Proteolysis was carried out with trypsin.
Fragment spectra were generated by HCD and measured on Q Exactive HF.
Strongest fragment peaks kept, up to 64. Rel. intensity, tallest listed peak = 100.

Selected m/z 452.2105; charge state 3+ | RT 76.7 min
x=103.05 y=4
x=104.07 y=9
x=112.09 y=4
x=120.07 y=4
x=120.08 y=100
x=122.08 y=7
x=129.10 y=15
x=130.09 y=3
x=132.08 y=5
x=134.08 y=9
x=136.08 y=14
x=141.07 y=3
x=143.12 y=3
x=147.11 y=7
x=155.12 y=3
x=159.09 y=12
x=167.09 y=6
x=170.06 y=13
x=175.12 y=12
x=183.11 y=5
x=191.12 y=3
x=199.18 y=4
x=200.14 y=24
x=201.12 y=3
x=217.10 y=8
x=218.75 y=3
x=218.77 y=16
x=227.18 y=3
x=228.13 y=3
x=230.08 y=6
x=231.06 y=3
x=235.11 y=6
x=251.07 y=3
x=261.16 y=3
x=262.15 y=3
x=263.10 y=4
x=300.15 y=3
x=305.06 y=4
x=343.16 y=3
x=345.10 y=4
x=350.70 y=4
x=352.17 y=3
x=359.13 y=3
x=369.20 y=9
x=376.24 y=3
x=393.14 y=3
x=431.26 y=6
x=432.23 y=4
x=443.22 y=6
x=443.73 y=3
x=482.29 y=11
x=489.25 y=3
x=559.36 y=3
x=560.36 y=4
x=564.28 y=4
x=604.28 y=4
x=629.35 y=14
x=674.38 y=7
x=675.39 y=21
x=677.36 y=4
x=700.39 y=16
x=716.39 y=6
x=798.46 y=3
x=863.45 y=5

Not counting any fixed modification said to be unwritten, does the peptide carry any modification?
Yes. Modification list: carbamidomethylation on H9.

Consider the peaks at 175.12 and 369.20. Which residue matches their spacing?
gap=194.08; residue=histidine (H) with carbamidomethylation; residue mass=194.08

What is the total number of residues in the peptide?
10 residues in total.

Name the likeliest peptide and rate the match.
FDDNYAFLH(cam)R (0.90)

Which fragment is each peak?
{"120.08": "imm(F)", "700.39": "y5", "629.35": "y4", "136.08": "imm(Y)", "175.12": "y1", "482.29": "y3", "369.20": "y2", "230.08": "int. DN", "235.11": "a2", "863.45": "y6", "263.10": "b2", "604.28": "y9²⁺", "345.10": "int. DDN", "350.70": "y5²⁺", "432.23": "y6²⁺", "112.09": "imm(R-NH3)", "231.06": "int. DD", "393.14": "int. DNY", "489.25": "y7²⁺", "352.17": "y2-NH3"}